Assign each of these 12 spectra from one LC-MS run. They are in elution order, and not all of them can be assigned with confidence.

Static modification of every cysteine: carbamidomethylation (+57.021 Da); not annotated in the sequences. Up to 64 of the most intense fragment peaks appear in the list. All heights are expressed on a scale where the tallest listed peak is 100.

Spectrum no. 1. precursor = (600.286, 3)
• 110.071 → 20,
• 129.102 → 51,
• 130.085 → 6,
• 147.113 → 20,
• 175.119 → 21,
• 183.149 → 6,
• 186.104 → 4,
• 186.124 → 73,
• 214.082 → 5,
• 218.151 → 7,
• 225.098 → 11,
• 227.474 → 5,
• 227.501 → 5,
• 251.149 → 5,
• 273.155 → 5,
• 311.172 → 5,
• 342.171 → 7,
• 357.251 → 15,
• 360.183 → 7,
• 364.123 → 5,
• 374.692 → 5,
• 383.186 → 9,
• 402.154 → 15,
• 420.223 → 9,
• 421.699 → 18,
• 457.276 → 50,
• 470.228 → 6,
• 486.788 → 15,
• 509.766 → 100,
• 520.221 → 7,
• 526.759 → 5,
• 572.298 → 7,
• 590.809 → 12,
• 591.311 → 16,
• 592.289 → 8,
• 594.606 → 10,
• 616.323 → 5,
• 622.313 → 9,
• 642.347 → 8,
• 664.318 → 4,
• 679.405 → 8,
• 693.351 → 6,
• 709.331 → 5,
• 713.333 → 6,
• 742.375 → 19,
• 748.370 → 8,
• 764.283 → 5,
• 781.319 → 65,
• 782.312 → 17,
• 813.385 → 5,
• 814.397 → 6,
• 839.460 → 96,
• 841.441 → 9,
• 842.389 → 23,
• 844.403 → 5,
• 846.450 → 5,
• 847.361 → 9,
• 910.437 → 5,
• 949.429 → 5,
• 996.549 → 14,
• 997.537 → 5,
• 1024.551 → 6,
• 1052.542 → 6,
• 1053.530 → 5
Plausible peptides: {"RGEEGHDPKEPEQLR with a sodium ion in place of a proton (+21.982 Da); the site is not settled": "40%", "anything else": "60%"}
Neutral mass: 1797.836 Da
Fragment assignments: imm H 110.071, y1 175.119, y4^2 273.155, y8^2 509.766, prec-NH3^3 594.606, y5 642.347, y11^2 664.318, b7 781.319

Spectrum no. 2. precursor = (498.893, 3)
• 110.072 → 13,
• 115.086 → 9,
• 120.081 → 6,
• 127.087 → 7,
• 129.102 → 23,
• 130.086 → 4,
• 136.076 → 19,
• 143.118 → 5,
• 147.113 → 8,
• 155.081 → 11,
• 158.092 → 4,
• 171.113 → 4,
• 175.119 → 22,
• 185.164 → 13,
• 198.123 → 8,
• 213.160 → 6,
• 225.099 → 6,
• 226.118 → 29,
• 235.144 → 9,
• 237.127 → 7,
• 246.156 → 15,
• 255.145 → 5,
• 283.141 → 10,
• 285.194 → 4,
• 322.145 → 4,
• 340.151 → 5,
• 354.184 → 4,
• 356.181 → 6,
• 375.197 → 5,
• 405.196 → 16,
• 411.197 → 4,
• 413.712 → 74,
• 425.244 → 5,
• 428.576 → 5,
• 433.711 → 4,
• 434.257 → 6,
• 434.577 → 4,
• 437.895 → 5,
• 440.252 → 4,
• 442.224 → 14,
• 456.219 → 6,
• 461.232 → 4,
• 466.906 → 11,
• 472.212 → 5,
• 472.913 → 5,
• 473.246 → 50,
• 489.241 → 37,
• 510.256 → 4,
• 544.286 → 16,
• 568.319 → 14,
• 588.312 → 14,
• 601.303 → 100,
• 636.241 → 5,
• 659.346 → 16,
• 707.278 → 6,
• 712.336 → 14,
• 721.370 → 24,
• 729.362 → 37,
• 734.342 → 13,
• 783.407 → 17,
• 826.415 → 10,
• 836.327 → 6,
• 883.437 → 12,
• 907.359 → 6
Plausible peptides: {"YSHTM(ox)AEAVNEAR": "98%"}
Taxon: Bos taurus
Neutral mass: 1493.657 Da
Fragment assignments: imm H 110.072, imm Y 136.076, y1-NH3 158.092, y1 175.119, y2 246.156, y3 375.197, y4-NH3 472.212, y4 489.241, y5 588.312, b5 636.241, y6 659.346, b6 707.278, b7 836.327, b8 907.359

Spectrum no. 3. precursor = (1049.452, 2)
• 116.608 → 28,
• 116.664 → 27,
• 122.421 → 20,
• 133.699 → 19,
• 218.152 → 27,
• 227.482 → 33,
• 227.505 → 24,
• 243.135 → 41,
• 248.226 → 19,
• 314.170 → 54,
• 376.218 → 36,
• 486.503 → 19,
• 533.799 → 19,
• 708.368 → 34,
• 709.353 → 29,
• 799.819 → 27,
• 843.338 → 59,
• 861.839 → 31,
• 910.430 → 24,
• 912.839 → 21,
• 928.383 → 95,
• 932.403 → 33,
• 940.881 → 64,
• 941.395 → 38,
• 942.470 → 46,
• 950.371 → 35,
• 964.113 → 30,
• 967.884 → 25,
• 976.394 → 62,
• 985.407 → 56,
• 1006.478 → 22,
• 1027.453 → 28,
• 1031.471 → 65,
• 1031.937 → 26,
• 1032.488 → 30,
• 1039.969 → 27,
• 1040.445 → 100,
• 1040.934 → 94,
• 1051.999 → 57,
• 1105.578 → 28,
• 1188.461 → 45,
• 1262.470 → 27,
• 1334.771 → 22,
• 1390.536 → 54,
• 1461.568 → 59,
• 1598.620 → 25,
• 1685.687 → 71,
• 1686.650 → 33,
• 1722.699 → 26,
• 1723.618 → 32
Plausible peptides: {"LEAVSHASDTHCGYGDSAAK with a sodium ion in place of a proton (+21.982 Da) (unlocalised)": "90%"}
Taxon: Bos taurus
Neutral mass: 2096.889 Da
Fragment assignments: y2 218.152, b2 243.135, b3 314.170, y4 376.218, b7 708.368, y15^2 799.819, y16^2 843.338, b16^2 861.839, b9 910.430, y18^2 928.383, b18^2 940.881, y9 950.371, b19^2 976.394, prec-H2O^2 1040.445, prec-NH3^2 1040.934, y11 1188.461, y13 1390.536, y14 1461.568, y15 1598.620, y16 1685.687, b16 1722.699

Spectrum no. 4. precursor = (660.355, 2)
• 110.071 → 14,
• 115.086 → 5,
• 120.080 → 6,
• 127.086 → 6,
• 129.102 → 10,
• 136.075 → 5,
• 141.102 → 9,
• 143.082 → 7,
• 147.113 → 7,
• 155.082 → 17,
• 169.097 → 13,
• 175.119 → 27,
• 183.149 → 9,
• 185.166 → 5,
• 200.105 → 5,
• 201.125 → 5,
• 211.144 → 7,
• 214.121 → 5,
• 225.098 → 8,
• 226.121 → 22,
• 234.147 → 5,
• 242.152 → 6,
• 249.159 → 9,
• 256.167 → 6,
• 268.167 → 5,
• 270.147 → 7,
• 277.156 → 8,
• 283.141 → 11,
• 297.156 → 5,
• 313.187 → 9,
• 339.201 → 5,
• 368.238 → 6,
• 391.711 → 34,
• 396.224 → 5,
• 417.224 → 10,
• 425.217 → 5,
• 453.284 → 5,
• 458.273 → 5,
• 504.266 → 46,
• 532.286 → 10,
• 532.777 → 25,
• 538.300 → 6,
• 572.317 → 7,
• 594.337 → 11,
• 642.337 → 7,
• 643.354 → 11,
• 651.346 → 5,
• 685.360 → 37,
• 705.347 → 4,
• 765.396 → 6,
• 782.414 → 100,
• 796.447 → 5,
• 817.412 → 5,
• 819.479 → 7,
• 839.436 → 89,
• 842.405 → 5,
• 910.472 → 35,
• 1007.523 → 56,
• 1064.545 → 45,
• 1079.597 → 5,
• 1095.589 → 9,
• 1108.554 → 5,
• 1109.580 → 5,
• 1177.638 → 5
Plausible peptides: {"AALGPAGPP(ox)GGP(ox)GLR": "75%", "anything else": "25%"}
Neutral mass: 1318.695 Da
Fragment assignments: a2 115.086, internal GP-CO 127.086, internal PA-CO 141.102, b2 143.082, internal GP 155.082, internal PA 169.097, y1 175.119, b3 256.167, internal LGP 268.167, internal GPAG 283.141, b4 313.187, internal ALGP 339.201, y8^2 391.711, y4 458.273, y11^2 504.266, y12^2 532.777, b7 538.300, y6 572.317, prec-H2O^2 651.346, y7 685.360, y8-NH3 765.396, y8 782.414, y9 839.436, y10 910.472, y11 1007.523, y12 1064.545, y13 1177.638

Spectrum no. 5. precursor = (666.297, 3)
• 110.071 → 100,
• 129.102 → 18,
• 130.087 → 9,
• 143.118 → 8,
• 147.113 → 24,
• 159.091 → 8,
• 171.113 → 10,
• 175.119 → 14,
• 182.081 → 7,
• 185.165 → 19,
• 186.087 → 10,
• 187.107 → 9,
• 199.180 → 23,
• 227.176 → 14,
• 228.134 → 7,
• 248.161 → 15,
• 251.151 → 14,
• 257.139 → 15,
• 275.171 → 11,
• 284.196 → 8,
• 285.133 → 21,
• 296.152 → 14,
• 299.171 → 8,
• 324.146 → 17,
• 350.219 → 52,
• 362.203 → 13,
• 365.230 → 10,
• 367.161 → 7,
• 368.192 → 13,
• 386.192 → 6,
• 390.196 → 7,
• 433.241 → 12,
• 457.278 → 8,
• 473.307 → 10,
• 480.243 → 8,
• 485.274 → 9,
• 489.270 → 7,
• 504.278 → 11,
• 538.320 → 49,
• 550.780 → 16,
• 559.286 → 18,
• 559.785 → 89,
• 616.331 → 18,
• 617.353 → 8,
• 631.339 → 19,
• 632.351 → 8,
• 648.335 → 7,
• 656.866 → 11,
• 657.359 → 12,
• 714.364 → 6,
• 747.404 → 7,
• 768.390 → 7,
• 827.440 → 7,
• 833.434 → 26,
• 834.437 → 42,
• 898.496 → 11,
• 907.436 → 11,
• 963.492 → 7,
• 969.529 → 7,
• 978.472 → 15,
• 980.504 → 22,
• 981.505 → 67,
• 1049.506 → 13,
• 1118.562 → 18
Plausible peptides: {"HWGITDDCGSEHLVDGAK": "80%", "anything else": "20%"}
Neutral mass: 1995.869 Da
Fragment assignments: imm H 110.071, y1-H2O 129.102, y1-NH3 130.087, y1 147.113, imm W 159.091, b3-H2O^2 182.081, y3 275.171, a2 296.152, b2 324.146, y4 390.196, y5 489.270

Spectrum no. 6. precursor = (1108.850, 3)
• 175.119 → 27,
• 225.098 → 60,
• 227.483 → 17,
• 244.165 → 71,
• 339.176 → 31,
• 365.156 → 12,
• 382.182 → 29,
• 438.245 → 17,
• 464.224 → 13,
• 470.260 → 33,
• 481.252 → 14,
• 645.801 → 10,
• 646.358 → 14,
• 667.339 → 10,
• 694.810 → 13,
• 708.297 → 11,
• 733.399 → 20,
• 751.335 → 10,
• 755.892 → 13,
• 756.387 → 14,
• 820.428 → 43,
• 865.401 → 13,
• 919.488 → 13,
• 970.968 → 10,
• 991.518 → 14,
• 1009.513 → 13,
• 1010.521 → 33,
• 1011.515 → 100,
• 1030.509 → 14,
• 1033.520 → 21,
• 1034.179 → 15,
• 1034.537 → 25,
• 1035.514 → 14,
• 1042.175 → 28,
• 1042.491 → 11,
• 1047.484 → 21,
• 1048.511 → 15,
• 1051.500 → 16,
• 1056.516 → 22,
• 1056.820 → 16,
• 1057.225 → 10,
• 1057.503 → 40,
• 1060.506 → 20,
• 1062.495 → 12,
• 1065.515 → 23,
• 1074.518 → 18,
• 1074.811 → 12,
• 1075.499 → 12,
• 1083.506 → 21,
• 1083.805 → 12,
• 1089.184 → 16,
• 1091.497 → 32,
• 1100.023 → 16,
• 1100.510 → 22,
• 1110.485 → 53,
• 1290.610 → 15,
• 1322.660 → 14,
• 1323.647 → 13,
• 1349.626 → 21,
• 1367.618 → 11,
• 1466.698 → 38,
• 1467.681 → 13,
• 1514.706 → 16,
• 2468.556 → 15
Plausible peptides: {"LLEGEDAHLSSSQFSSGSQSSRDVSSSR(cit)QVR": "35%", "LLEGEDAHLSSSQFSSGSQSSRDVSSSRQ(deam)VR": "5%", "anything else": "60%"}
Same sequence; the site is what is uncertain.
Neutral mass: 3323.528 Da
Fragment assignments (best match): y1 175.119, y5 646.358, y6 733.399, y7 820.428, b8 865.401, y8 919.488, y18-NH3^2 970.968, y9 1034.537, b10 1065.515, y24-NH3^2 1290.610, b13-H2O 1349.626, b13 1367.618, b14 1514.706

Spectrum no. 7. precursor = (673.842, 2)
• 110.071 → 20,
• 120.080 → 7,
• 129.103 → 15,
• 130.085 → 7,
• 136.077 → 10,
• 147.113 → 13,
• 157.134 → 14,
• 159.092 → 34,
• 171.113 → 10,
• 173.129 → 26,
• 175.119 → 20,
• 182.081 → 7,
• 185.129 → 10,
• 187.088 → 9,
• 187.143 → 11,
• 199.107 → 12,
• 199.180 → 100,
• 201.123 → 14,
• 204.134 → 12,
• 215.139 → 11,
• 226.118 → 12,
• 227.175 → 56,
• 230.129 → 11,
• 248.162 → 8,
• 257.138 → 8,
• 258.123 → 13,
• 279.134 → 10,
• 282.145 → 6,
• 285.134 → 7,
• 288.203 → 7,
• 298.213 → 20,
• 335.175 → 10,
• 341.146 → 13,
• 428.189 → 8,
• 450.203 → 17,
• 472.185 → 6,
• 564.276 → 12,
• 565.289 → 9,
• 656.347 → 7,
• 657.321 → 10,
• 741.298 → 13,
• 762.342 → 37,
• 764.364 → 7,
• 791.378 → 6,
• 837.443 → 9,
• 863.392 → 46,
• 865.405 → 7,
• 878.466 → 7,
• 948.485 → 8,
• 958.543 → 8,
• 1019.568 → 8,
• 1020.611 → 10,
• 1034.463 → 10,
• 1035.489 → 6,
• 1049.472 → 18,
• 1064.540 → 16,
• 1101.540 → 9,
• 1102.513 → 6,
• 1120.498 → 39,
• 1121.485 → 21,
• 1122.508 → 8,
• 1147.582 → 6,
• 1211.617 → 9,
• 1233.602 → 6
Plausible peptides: {"LIAWTSPQN(deam)MGK": "98%"}
Neutral mass: 1345.669 Da
Fragment assignments: y1-H2O 129.103, y1-NH3 130.085, y1 147.113, internal IA-CO 157.134, imm W 159.092, internal IA 185.129, a2 199.180, y2 204.134, internal PQ 226.118, b2 227.175, internal AW-CO 230.129, internal AW 258.123, b3 298.213, y3 335.175, internal PQN(deam) 341.146, y4 450.203, internal PQN(deam)M 472.185, y7 762.342, y8 863.392, y9 1049.472, y10 1120.498, y11 1233.602

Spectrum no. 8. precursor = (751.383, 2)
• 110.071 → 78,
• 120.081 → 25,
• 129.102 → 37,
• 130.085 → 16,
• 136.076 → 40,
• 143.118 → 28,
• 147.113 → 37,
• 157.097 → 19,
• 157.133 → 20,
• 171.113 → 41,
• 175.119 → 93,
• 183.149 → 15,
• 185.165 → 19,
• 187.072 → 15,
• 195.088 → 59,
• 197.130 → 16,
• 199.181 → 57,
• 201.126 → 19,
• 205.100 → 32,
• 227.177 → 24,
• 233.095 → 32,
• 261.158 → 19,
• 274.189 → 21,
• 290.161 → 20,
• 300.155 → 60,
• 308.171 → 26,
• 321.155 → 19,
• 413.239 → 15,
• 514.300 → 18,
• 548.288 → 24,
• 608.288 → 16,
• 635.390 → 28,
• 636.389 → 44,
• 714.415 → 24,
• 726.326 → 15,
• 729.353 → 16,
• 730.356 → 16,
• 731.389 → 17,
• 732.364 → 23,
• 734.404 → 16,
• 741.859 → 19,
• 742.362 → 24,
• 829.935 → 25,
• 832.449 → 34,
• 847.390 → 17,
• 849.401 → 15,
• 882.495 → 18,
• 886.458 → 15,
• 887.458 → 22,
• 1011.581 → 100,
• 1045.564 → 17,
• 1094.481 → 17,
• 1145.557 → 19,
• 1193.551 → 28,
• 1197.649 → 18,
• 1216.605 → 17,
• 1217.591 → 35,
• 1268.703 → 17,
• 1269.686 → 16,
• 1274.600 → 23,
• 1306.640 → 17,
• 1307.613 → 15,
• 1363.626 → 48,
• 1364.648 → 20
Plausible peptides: {"TMAGEPTVSLPELR picked at isotope +1": "70%", "anything else": "30%"}
Neutral mass: 1500.751 Da (M+1 peak)
Fragment assignments: y1 175.119, a2 205.100, b2 233.095, y4 514.300, y6 714.415, y9 1011.581, y11 1197.649

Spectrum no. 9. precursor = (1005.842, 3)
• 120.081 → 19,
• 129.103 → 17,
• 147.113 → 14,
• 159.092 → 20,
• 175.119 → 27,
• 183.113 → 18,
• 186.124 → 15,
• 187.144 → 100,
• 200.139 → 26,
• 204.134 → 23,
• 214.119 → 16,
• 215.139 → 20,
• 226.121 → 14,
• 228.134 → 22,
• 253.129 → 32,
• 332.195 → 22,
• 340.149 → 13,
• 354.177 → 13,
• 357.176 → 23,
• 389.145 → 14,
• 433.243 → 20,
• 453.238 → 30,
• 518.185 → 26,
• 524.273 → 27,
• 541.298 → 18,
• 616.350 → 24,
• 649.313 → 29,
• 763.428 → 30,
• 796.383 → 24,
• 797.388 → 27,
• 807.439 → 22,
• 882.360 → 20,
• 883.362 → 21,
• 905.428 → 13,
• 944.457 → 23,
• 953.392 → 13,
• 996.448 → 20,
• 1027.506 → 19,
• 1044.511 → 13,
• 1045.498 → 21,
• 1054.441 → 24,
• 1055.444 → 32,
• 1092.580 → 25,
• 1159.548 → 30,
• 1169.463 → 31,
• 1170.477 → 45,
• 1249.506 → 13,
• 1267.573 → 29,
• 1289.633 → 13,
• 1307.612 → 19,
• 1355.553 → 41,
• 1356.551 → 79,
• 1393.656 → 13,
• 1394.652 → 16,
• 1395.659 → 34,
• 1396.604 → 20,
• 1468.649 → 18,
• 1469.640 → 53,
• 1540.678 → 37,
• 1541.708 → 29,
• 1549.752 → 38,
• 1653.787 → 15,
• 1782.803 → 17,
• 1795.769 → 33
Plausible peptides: no peptide assigned
Neutral mass: 3014.504 Da

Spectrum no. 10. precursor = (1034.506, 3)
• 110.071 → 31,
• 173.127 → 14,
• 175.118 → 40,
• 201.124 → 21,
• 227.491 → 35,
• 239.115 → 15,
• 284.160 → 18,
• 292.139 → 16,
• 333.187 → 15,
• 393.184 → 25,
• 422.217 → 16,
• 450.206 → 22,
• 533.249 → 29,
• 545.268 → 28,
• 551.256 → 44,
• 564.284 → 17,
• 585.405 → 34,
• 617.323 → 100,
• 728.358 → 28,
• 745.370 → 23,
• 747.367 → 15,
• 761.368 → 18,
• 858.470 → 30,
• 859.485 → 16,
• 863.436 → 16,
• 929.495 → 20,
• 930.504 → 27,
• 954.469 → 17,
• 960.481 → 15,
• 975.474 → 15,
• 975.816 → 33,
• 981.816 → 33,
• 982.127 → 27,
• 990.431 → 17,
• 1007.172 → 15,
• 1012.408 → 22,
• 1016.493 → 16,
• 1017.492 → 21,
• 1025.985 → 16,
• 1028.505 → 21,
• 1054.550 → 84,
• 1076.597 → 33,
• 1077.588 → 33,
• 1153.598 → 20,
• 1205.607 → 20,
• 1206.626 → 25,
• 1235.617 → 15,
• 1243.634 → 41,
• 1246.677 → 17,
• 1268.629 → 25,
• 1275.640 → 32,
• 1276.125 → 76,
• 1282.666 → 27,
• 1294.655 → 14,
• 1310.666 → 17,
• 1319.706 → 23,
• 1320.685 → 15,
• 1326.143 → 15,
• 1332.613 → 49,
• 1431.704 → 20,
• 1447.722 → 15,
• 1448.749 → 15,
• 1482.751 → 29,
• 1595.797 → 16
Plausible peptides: {"ASPGHTPGCVTFVLNDHSM(ox)AFTGDALLIR picked at isotope +1": "60%", "ASPGHTP(ox)GCVTFVLNDHSMAFTGDALLIR picked at isotope +1": "30%"}
Same sequence; the site is what is uncertain.
Taxon: Bos taurus
Neutral mass: 3100.496 Da (M+1 peak)
Fragment assignments (best match): imm H 110.071, y1 175.118, internal PGH 292.139, internal PGHT 393.184, b5 450.206, b11^2 533.249, b6 551.256, y5 585.405, b15-NH3^2 761.368, prec-NH3^3 1028.505, y10 1076.597, y11-H2O 1205.607, y11-NH3 1206.626, y12-CH4SO 1246.677, y23^2 1275.640, y12 1310.666, y24^2 1326.143, y13 1447.722

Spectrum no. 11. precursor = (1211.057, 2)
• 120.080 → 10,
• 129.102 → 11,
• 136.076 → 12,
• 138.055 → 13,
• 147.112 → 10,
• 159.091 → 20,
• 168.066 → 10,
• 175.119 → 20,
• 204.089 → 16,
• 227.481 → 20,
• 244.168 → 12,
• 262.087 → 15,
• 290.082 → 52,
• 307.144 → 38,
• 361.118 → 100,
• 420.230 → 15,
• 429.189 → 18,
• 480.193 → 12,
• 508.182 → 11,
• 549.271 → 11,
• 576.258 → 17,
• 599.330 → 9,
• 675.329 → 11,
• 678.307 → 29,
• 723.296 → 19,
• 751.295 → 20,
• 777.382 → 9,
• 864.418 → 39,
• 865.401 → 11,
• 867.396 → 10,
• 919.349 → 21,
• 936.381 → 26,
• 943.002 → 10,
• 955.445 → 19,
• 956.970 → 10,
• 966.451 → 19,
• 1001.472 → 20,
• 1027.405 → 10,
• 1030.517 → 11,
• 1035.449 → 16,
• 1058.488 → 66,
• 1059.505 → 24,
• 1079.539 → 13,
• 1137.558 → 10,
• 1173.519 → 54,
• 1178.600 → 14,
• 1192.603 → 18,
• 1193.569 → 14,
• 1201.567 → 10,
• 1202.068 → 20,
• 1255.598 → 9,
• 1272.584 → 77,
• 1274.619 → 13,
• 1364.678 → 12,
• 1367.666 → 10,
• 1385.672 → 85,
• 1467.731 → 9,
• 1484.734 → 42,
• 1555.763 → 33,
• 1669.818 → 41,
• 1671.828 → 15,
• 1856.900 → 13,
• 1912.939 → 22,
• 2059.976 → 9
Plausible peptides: {"CEAFGWNAVIVDGHSVEELCK picked at isotope +1": "99%"}
Taxon: Bos taurus
Neutral mass: 2420.099 Da (M+1 peak)
Fragment assignments: imm F 120.080, y1-H2O 129.102, y1 147.112, imm W 159.091, a2 262.087, b2 290.082, y2 307.144, b3 361.118, y3 420.230, internal GWNA 429.189, a4 480.193, b4 508.182, y4 549.271, y5 678.307, a6 723.296, b6 751.295, y6 777.382, y7 864.418, b8-NH3 919.349, b8 936.381, y17^2 956.970, y8 1001.472, y18^2 1030.517, b9 1035.449, y9 1058.488, y10 1173.519, prec-H2O^2 1201.567, prec-H2O^2 isotope 1202.068, y11 1272.584, y12-H2O 1367.666, y12 1385.672, y13-NH3 1467.731, y13 1484.734, y14 1555.763, y15 1669.818, y17 1912.939, y18 2059.976

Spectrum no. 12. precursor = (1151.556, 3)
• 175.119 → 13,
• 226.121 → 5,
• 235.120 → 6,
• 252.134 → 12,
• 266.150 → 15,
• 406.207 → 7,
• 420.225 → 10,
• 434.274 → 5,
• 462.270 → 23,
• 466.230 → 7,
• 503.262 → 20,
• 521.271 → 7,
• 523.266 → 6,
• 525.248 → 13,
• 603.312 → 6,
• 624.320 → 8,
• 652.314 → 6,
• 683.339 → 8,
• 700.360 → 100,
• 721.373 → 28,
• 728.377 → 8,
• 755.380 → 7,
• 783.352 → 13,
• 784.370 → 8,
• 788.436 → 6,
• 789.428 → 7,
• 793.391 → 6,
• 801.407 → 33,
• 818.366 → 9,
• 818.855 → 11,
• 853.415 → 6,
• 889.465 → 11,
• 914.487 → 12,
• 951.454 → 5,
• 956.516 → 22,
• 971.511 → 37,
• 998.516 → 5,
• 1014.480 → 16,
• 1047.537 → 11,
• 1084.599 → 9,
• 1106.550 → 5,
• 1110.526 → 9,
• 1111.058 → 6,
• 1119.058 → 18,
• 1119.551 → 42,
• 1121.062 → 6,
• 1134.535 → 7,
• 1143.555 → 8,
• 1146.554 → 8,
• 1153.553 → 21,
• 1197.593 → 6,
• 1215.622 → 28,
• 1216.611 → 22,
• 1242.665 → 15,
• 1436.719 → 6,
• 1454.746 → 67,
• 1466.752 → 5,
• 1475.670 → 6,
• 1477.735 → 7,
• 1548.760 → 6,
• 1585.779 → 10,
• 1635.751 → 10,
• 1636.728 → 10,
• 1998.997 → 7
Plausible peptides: {"GAMPPAPVPAGTPAPPGPATMMPDGTLGLTPPTTER picked at isotope +1": "35%", "anything else": "65%"}
Neutral mass: 3451.646 Da (M+1 peak)
Fragment assignments: y1 175.119, internal PPG 252.134, internal PPA 266.150, internal PAPPG 420.225, internal PPAPV 462.270, internal PPGPAT 521.271, b6 525.248, y5 603.312, y6-NH3 683.339, y6 700.360, b8 721.373, y7-NH3 784.370, y15^2 793.391, y7 801.407, b10 889.465, y8 914.487, y9 971.511, b12 1047.537, y10 1084.599, y22-NH3^2 1110.526, y22^2 1119.058, y22^2 isotope 1119.551, b14-H2O 1197.593, b14 1215.622, y12 1242.665, y14-H2O 1436.719, y14 1454.746, b17 1466.752, y15 1585.779

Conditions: In terms of species, the sample is from Bos taurus. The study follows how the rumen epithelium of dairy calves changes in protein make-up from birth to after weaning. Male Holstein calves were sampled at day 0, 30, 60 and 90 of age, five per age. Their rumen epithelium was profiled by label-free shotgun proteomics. Digestion: trypsin. Tandem mass spectra were obtained on Q Exactive HF by means of HCD fragmentation.